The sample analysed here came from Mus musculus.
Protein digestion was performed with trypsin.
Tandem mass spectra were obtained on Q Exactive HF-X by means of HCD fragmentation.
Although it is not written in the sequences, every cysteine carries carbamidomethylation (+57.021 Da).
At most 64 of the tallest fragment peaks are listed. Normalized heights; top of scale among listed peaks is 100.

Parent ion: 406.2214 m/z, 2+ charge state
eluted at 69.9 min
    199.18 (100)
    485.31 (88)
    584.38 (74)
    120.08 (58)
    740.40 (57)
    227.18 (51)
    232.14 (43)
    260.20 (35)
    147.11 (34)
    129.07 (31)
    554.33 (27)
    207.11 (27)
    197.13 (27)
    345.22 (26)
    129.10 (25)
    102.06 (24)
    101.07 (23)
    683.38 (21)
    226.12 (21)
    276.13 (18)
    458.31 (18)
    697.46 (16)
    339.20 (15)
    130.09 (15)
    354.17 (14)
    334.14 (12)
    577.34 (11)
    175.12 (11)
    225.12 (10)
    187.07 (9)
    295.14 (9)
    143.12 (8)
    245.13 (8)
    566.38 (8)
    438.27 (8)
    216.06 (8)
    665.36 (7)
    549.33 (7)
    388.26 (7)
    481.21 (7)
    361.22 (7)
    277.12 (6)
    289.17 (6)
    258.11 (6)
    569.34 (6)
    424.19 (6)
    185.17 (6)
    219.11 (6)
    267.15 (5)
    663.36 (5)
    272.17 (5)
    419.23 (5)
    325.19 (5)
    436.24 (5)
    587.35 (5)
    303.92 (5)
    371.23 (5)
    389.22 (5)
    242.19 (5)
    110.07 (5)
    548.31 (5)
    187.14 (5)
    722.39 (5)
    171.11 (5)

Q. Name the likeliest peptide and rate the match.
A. AGEFFLK
Confidence in the match: high

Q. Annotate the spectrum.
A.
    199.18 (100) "unknown"
    485.31 (88) "unknown"
    584.38 (74) "unknown"
    120.08 (58) "imm F"
    740.40 (57) "y6"
    227.18 (51) "unknown"
    232.14 (43) "unknown"
    260.20 (35) "y2"
    147.11 (34) "y1"
    129.07 (31) "b2"
    554.33 (27) "y4"
    207.11 (27) "unknown"
    197.13 (27) "unknown"
    345.22 (26) "unknown"
    129.10 (25) "y1-H2O"
    102.06 (24) "imm E"
    101.07 (23) "a2"
    683.38 (21) "y5"
    226.12 (21) "unknown"
    276.13 (18) "unknown"
    458.31 (18) "unknown"
    697.46 (16) "unknown"
    339.20 (15) "unknown"
    130.09 (15) "y1-NH3"
    354.17 (14) "unknown"
    334.14 (12) "int(GEF)"
    577.34 (11) "unknown"
    175.12 (11) "unknown"
    225.12 (10) "unknown"
    187.07 (9) "unknown"
    295.14 (9) "unknown"
    143.12 (8) "unknown"
    245.13 (8) "unknown"
    566.38 (8) "unknown"
    438.27 (8) "unknown"
    216.06 (8) "unknown"
    665.36 (7) "y5-H2O"
    549.33 (7) "unknown"
    388.26 (7) "unknown"
    481.21 (7) "int(GEFF)"
    361.22 (7) "unknown"
    277.12 (6) "unknown"
    289.17 (6) "unknown"
    258.11 (6) "b3"
    569.34 (6) "unknown"
    424.19 (6) "int(EFF)"
    185.17 (6) "unknown"
    219.11 (6) "unknown"
    267.15 (5) "unknown"
    663.36 (5) "unknown"
    272.17 (5) "unknown"
    419.23 (5) "unknown"
    325.19 (5) "unknown"
    436.24 (5) "unknown"
    587.35 (5) "unknown"
    303.92 (5) "unknown"
    371.23 (5) "unknown"
    389.22 (5) "unknown"
    242.19 (5) "y2-H2O"
    110.07 (5) "unknown"
    548.31 (5) "unknown"
    187.14 (5) "unknown"
    722.39 (5) "y6-H2O"
    171.11 (5) "unknown"